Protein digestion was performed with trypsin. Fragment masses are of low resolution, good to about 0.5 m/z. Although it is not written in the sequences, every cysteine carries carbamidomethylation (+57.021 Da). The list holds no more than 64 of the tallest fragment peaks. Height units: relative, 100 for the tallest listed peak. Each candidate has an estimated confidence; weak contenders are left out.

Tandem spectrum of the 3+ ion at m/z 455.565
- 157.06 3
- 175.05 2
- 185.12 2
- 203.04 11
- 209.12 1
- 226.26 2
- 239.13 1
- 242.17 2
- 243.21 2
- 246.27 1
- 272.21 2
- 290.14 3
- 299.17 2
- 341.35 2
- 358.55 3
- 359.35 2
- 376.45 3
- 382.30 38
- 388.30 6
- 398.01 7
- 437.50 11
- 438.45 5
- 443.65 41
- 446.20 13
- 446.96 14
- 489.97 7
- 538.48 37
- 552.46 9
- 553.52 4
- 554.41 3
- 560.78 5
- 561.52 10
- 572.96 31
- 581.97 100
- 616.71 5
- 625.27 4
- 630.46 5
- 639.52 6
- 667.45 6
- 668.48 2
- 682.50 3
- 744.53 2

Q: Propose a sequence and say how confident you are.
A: SDSPALNKGFNSK (99%)

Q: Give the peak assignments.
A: b2 (203.04), b3-H2O (272.21), b3 (290.14), y9^2 (489.97), y10^2 (538.48), y5 (552.46), y5 isotope (553.52), y11-H2O^2 (572.96), y11^2 (581.97), y12^2 (639.52)

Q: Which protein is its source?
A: Small ribosomal subunit protein uS12 (rpsL, A6QEJ7), residues 19 to 31.

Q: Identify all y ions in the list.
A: y5, y9, y10, y11 and y12.

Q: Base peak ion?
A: That peak, m/z 581.97, is y11^2: the last 11 residues (SPALNKGFNSK), charge 2+.